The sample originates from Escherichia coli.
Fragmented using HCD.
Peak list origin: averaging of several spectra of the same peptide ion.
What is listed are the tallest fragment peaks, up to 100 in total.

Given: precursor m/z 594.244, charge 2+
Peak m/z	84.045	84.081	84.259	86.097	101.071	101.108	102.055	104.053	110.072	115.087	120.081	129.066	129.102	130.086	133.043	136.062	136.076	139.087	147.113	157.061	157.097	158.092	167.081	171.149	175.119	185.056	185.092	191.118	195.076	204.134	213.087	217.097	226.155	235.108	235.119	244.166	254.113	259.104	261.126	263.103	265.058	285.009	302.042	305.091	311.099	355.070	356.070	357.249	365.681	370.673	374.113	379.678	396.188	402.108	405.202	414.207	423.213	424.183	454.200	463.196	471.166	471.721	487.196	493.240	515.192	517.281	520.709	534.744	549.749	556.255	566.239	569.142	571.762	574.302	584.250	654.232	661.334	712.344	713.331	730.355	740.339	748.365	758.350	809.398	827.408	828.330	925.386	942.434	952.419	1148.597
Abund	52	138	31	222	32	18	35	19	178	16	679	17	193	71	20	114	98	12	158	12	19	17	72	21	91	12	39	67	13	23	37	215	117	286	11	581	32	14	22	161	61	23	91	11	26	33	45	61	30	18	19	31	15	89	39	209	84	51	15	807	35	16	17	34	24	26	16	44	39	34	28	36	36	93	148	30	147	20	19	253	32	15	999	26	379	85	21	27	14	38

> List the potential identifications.
FDPS(ph)SGC(cam)LPK (98%)

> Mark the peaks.
84.08 imm(K-NH3) | 86.10 imm(L/I) | 101.11 imm(K) | 120.08 imm(F) | 129.10 y(1)-H2O | 130.09 y(1)-NH3 | 133.04 imm(C(cam)) | 147.11 y(1) | 185.09 int(DP-CO) | 213.09 int(DP) | 226.16 y(2)-H2O | 235.11 a(2) | 244.17 y(2) | 263.10 b(2) | 265.06 int(PS(ph)) | 305.09 int(SGC(cam)) | 357.25 y(3) | 365.68 y(7)-H3PO4 2+ | 414.21 y(8)-H3PO4 2+ | 463.20 y(8) 2+ | 471.72 y(9)-H3PO4 2+ | 517.28 y(4) | 520.71 y(9) 2+ | 569.14 int(PS(ph)SGC(cam)) | 574.30 y(5) | 661.33 y(6) | 730.36 y(7)-H3PO4 | 827.41 y(8)-H3PO4 | 828.33 y(7) | 925.39 y(8) | 942.43 y(9)-H3PO4

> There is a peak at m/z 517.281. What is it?
m/z 517.281, ion y(4), the last 4 residues (CLPK), charge 1+.

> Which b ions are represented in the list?
b2.

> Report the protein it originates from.
1-deoxy-D-xylulose-5-phosphate synthase (dxs, P77488), residues 304 to 313.